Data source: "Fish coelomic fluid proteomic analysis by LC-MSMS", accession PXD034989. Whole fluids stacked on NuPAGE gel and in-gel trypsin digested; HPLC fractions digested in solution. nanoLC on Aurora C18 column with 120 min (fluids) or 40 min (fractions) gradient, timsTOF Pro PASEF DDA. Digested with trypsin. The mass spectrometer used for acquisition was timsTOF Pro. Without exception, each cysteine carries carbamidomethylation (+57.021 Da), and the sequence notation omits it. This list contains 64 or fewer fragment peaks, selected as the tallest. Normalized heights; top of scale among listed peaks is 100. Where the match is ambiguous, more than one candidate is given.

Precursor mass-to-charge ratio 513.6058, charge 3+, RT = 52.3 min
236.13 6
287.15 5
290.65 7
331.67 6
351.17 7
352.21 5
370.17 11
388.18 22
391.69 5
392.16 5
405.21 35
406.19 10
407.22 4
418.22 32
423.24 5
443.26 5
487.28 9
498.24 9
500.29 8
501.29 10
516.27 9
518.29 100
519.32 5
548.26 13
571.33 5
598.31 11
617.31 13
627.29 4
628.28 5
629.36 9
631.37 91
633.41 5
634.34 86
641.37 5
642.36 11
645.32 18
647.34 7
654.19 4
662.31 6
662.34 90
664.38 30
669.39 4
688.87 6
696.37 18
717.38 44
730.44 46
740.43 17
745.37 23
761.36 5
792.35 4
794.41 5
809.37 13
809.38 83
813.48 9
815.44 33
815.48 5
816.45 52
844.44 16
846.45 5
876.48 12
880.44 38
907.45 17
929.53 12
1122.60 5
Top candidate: FNRPFM[Oxidation]VIITER - 0.99
Chemical formula: C70H111N19O18S
Calculated mass: 1537.8075 Da
Intensity explained: 54%
Backbone bonds with an ion: 7 of 11
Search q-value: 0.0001
Neutral mass: 1537.796 Da
Residues the ladder does not order: N2-R3, P4-F5, T10-R12
Identified fragments: y3 405.21, y4 518.29, y5 631.37, y6 730.44, y11++ 696.37, b3 418.22, b5 662.34, b5++ 331.67, b6 809.37, y3-NH3 388.18, y7-CH4SO 813.48, y11-CH4SO++ 664.38, b4-NH3 498.24, b6-CH4SO 745.37, b6-NH3 792.35, b7-CH4SO 844.44, a5 634.34, int(PFM[Oxidation]) 392.16, int(RPFM[Oxidation]) 548.26